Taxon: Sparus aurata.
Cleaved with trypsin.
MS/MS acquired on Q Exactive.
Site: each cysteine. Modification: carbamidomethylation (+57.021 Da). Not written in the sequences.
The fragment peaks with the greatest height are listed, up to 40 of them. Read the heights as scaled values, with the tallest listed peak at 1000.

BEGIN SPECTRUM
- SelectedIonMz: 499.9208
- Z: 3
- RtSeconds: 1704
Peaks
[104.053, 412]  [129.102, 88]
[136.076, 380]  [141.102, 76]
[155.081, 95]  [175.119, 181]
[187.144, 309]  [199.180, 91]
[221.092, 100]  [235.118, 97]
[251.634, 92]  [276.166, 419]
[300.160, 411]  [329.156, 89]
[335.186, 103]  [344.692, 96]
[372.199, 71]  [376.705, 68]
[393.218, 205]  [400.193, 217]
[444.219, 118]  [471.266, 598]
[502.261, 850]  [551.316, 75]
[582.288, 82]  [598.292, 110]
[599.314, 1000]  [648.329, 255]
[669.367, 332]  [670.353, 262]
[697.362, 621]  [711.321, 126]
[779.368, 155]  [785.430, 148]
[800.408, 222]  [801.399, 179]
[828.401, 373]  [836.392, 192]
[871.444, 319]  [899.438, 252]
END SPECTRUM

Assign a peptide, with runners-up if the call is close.
ATDRPGVMAPPETR, confident

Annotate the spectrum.
imm M (104.053), b2-H2O (155.081), y1 (175.119), y4(2+) (251.634), y2 (276.166), y5(2+) (300.160), b4 (444.219), y4 (502.261), y5-NH3 (582.288), b6 (598.292), y5 (599.314), a7 (669.367), y6 (670.353), b7 (697.362), a8 (800.408), b8 (828.401), a9 (871.444), b9 (899.438)